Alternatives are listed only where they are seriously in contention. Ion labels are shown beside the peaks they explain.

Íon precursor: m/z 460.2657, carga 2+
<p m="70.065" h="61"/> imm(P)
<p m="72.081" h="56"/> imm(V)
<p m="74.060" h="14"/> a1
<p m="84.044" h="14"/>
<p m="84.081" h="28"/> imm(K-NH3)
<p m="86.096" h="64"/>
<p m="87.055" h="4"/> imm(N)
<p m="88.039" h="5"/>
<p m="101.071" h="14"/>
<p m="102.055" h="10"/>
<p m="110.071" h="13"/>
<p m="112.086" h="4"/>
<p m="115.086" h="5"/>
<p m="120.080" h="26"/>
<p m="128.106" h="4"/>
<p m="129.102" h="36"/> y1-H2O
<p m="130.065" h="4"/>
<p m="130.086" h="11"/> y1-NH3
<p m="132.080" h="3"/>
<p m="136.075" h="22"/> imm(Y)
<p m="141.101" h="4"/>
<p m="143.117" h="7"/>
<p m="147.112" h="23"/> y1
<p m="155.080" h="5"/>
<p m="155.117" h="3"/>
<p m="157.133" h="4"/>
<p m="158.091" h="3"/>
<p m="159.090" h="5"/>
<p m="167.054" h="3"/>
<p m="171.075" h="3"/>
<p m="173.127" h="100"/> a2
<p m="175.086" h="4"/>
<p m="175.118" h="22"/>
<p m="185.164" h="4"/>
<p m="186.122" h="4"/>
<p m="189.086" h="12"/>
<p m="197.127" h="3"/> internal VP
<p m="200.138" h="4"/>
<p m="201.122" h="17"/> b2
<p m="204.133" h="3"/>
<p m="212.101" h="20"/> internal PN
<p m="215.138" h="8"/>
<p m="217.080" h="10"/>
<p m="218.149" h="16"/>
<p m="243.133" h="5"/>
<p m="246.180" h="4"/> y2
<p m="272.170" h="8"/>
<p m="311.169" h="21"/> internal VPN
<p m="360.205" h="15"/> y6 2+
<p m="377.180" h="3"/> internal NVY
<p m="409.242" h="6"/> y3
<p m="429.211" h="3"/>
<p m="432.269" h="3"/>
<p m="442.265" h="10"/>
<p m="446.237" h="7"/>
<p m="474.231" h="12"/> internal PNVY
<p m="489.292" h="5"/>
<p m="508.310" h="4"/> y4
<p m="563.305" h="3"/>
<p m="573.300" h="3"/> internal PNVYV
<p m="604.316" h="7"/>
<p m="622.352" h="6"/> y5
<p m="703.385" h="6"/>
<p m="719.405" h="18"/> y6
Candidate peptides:
#1 TVPNVYVK, very strong
Matched intensity: 59% | Cleavages seen: 6 of 7 | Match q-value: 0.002 | Species: Phaeodactylum tricornutum

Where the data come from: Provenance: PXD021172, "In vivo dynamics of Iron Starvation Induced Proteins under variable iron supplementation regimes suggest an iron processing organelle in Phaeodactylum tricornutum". Species of origin: Phaeodactylum tricornutum. Conditions of this sample: material: cells. Digestion enzyme: trypsin. Instrument | Q Exactive Plus.